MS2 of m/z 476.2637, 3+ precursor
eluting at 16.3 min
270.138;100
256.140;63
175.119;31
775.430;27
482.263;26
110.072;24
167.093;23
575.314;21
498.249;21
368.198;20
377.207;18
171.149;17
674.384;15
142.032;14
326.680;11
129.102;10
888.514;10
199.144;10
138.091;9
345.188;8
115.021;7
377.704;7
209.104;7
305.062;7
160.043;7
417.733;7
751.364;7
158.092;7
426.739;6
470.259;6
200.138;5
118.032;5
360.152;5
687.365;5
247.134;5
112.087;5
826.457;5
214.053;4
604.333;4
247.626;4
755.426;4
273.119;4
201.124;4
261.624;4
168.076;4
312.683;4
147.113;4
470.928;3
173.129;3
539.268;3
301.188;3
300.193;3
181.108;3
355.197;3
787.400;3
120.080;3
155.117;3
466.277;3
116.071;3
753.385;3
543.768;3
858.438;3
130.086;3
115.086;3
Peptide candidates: {"RTSH(cam)ITVVVSDR": "moderate, 75%"}
Ion assignments: 270.138 b4²⁺; 175.119 y1; 775.430 y7; 110.072 H immonium; 575.314 y5; 368.198 b6-H2O²⁺; 377.207 b6²⁺; 171.149 internal VV-CO; 674.384 y6; 326.680 b5²⁺; 888.514 y8; 199.144 internal VV; 345.188 b3; 417.733 b7-H2O²⁺; 158.092 y1-NH3; 426.739 b7²⁺; 470.259 prec-H2O³⁺; 360.152 y3-NH3; 112.087 R-NH3 immonium; 273.119 y2-NH3; 201.124 internal TV; 261.624 b4-NH3²⁺; 173.129 internal TV-CO; 539.268 b4; 300.193 internal TVV

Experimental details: The sample: method: data-dependent acquisition. enzyme=trypsin. Fragmented by HCD.